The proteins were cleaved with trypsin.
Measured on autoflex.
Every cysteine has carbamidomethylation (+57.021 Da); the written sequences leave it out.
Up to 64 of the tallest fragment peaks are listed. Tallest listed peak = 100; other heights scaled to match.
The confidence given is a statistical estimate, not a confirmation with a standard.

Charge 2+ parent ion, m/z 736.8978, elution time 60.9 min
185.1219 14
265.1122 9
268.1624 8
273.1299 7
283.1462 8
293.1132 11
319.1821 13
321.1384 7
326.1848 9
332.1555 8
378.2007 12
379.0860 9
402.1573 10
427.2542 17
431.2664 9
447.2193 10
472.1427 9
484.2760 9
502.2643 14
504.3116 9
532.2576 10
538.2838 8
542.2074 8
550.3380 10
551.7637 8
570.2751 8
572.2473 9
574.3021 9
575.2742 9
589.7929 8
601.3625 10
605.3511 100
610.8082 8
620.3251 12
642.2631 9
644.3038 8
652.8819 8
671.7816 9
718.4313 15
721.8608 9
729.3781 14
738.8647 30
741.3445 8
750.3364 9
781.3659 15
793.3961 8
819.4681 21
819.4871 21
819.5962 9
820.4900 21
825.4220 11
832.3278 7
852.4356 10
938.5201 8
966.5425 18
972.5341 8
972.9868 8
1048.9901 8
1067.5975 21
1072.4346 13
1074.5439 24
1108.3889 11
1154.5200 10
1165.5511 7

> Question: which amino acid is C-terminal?
Arginine [R].

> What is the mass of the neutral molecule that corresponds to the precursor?
The calculation (m/z − 1.00728) × 2 returns 1471.781 Da.

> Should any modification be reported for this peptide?
None to report.

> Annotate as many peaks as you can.
605.3511 is y5; 820.4900 is y7 M+1; 1067.5975 is y9; 819.4871 is y7; 966.5425 is y8; 718.4313 is y6; 378.2007 is a3; 293.1132 is b2

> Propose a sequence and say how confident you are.
1) YEITFTLPPVHR (confident)

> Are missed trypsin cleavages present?
No missed cleavages.

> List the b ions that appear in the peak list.
b2.